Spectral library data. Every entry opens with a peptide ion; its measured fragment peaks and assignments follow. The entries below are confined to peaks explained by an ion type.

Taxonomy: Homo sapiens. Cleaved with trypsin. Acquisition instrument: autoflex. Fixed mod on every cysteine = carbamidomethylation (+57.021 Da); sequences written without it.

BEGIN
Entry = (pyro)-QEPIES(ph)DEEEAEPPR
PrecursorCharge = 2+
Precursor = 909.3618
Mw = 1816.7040
272.172: 52 [y2],
338.134: 111 [b3],
352.199: 49 [y3-NH3],
369.223: 999 [y3],
423.221: 217 [a4],
451.216: 110 [b4],
498.265: 181 [y4],
552.266: 40 [a5],
569.303: 210 [y5],
580.259: 87 [b5],
698.344: 300 [y6],
740.330: 403 [y13-H3PO4²⁺],
764.304: 139 [b7-H3PO4],
780.318: 71 [y13-H2O²⁺],
789.320: 457 [y13²⁺],
827.384: 237 [y7],
860.370: 109 [precursor-H3PO4²⁺],
860.869: 157 [precursor-H3PO4²⁺ isotope],
861.373: 186 [precursor-H3PO4²⁺ 2nd isotope],
893.346: 230 [b8-H3PO4],
956.430: 165 [y8],
1022.395: 129 [b9-H3PO4],
1071.458: 61 [y9],
1140.473: 148 [y10-H3PO4],
1238.454: 101 [y10],
1269.521: 134 [y11-H3PO4],
1367.503: 110 [y11]
END
ID confidence: 99%